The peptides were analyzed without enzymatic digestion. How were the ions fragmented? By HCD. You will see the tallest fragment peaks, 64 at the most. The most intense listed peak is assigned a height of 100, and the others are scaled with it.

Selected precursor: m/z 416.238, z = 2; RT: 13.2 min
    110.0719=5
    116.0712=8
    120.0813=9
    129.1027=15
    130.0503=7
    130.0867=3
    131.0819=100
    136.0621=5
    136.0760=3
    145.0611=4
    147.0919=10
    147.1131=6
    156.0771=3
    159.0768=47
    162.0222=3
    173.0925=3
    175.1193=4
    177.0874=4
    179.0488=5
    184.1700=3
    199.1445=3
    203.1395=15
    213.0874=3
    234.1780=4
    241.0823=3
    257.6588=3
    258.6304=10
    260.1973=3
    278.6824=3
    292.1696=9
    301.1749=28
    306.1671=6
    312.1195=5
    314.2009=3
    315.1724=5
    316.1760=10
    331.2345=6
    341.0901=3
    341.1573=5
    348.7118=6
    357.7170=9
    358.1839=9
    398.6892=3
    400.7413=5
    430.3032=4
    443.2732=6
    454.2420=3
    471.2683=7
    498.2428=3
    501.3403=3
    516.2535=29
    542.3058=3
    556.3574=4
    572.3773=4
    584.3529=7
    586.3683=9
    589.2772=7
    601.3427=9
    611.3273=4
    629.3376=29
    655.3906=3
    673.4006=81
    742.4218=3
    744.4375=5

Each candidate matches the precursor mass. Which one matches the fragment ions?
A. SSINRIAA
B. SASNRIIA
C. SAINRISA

Candidate B, SASNRIIA.

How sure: high
Fragment matches:
203.1395	y2
586.3683	y5
673.4006	y6
744.4375	y7
159.0768	b2
516.2535	b5
258.6304	b5^2+
629.3376	b6
315.1724	b6^2+
742.4218	b7
655.3906	y6-H2O
498.2428	b5-H2O
611.3273	b6-H2O
306.1671	b6-H2O^2+
131.0819	a2
601.3427	a6
358.1839	internal SNR
471.2683	internal SNRI